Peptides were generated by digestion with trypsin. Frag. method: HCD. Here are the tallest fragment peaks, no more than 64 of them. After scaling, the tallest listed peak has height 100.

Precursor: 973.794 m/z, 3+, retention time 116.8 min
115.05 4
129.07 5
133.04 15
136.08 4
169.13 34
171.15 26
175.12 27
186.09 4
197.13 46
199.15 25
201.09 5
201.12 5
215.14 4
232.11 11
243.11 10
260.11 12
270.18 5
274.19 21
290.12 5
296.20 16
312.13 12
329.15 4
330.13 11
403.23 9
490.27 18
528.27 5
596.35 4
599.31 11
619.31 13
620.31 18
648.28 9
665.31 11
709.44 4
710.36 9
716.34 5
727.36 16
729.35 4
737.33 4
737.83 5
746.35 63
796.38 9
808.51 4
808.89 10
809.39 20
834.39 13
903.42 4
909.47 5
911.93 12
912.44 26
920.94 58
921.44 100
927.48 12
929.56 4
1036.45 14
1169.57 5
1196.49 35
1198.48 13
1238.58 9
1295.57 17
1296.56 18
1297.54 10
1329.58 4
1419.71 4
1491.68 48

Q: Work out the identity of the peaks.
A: {"y1": 175.12, "y2": 274.19, "y3": 403.23, "y4": 490.27, "y5": 619.31, "y7": 834.39, "y8": 921.44, "y9": 1036.45, "y10": 1196.49, "y11": 1295.57, "y11++": 648.28, "y13": 1491.68, "y13++": 746.35, "b2": 199.15, "b3": 270.18, "b5": 528.27, "b6": 599.31, "b7": 727.36, "b9": 927.48, "b12": 1169.57, "y6-H2O": 729.35, "y8-H2O": 903.42, "y13-H2O++": 737.33, "y13-NH3++": 737.83, "b8-H2O": 796.38, "b9-H2O": 909.47, "a2": 171.15, "int(GG)": 115.05, "int(VP-CO)": 169.13, "int(GQ)": 186.09, "int(VP)": 197.13, "int(AQ(deam))": 201.09, "int(SL)": 201.12, "int(C(cam)V-CO)": 232.11, "int(GGQ)": 243.11, "int(C(cam)V)": 260.11, "int(VPV)": 296.20, "int(EAQ)": 329.15, "int(AQ(deam)E)": 330.13, "imm C(cam)": 133.04}

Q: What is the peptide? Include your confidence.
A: VVAQ(deam)EAQSLGGQC(cam)VPVVC(cam)DSSQESEVR (prob. 99%)

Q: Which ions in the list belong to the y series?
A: y1, y2, y3, y4, y5, y7, y8, y9, y10, y11 and y13.

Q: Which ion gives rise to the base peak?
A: The m/z 921.44 peak is y8, meaning the last 8 residues (SSQESEVR), charge 1+.